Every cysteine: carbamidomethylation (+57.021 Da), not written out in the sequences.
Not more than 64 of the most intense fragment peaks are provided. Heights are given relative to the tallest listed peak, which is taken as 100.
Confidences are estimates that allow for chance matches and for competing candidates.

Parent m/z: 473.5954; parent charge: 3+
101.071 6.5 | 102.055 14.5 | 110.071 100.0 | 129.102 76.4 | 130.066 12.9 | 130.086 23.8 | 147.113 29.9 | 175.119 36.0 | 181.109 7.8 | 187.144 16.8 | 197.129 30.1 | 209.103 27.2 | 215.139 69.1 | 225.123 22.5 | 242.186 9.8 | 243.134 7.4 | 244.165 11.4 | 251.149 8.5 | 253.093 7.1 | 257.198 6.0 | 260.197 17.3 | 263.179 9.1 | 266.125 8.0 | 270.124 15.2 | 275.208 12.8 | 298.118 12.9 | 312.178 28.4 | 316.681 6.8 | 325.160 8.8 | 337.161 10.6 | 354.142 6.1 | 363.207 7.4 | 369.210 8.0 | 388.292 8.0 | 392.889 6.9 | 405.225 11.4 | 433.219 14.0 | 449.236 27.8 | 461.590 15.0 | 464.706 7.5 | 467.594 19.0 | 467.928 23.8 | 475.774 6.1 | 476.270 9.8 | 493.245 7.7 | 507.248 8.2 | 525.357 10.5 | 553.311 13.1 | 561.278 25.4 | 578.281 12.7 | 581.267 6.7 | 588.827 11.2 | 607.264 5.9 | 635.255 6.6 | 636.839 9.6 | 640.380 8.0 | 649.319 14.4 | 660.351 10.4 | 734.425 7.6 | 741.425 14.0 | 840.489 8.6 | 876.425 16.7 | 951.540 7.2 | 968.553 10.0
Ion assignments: 147.113 [y1 +K]; 275.208 [y2 +K]; 388.292 [y3 +L]; 263.179 [y4 2+ +H]; 640.380 [y5 +D]; 741.425 [y6 +T]; 840.489 [y7 +V]; 968.553 [y8 +Q]; 553.311 [y9 2+ +H]; 369.210 [y9 3+]; 588.827 [y10 2+ +A]; 392.889 [y10 3+]; 243.134 [b2 +EL]; 636.839 [b11 2+]; 129.102 [y1-H2O]; 130.086 [y1-NH3]; 257.198 [y2-H2O]; 312.178 [y5-NH3 2+]; 475.774 [y8-H2O 2+]; 476.270 [y8-NH3 2+]; 225.123 [b2-H2O]; 433.219 [b4-H2O]; 561.278 [b5-H2O]; 660.351 [b6-H2O]; 876.425 [b8-H2O]; 507.248 [b9-H2O 2+]; 102.055 [a1]; 215.139 [a2]; 467.594 [precursor-H2O 3+]; 181.109 [internal AH-CO]; 209.103 [internal AH]; 242.186 [internal LK]; 251.149 [internal HL]; 253.093 [internal DH]; 266.125 [internal HQ]; 337.161 [internal AHQ]; 354.142 [internal TDH]; 101.071 [immonium Q]; 110.071 [immonium H]; 467.928 [precursor-H2O 3+ iso1]
Proposed peptide: ELAHQVTDHLKK
Match confidence: confident, 99%
Modified residues: none | Mass error: -2.4 ppm | Matched intensity: 70% | Cleavages seen: 10 of 11 | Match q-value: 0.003 | Taxon: Saccharomyces cerevisiae | Observed mass: 1417.764 Da

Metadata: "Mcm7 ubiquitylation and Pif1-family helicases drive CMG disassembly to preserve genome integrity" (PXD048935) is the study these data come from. Source species: Saccharomyces cerevisiae. Sample details: strain: W303 background; material: cell extract immunoprecipitate; time: mid S-phase; extract: IgG immunoprecipitation, gel lane cut into 40 slices. The protease used was trypsin. The instrument in this experiment was Orbitrap Exploris 480.